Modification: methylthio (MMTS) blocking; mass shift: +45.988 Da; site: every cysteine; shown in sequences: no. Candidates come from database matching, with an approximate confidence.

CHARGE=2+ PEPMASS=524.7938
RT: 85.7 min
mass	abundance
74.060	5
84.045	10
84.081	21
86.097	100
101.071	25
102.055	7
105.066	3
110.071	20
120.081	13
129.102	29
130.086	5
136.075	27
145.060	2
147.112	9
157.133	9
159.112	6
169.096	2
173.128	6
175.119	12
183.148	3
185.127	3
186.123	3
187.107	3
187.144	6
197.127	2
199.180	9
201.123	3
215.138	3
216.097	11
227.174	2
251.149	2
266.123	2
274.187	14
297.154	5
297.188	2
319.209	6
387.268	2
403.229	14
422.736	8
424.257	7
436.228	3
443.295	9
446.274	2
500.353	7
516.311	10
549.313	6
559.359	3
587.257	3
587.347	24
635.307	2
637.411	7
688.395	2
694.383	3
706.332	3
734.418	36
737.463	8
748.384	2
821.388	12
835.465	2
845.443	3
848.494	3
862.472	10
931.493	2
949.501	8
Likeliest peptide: VSQFAIEVR - 99%
Modified residues: none | Mass error: +1.7 ppm | Share of listed intensity explained: 57% | Backbone bonds with an ion: 8 of 8 | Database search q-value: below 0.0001 | Protein: CCR4-associated factor 16 (CAF16, P43569) | Taxon: Saccharomyces cerevisiae | Measured neutral mass: 1047.573 Da
Assigned peaks: 84.045 (immonium E-H2O), 86.097 (immonium L/I), 101.071 (immonium Q), 102.055 (immonium E), 120.081 (immonium F), 157.133 (int AI-CO), 159.112 (a2), 169.096 (b2-H2O), 175.119 (y1), 185.127 (int AI), 187.107 (b2), 216.097 (int SQ), 274.187 (y2), 297.154 (b3-H2O), 403.229 (y3), 422.736 (y7-H2O 2+), 516.311 (y4), 587.347 (y5), 734.418 (y6), 845.443 (y7-NH3), 862.472 (y7), 931.493 (y8-H2O), 949.501 (y8)

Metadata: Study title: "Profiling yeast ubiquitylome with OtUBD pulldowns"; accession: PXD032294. The biological material was derived from Saccharomyces cerevisiae. Recorded for this sample: material: whole cell lysate, affinity pulldown eluate; medium: YPD; time: mid-exponential phase. Protein digestion was performed with trypsin. Instrument used: Q Exactive.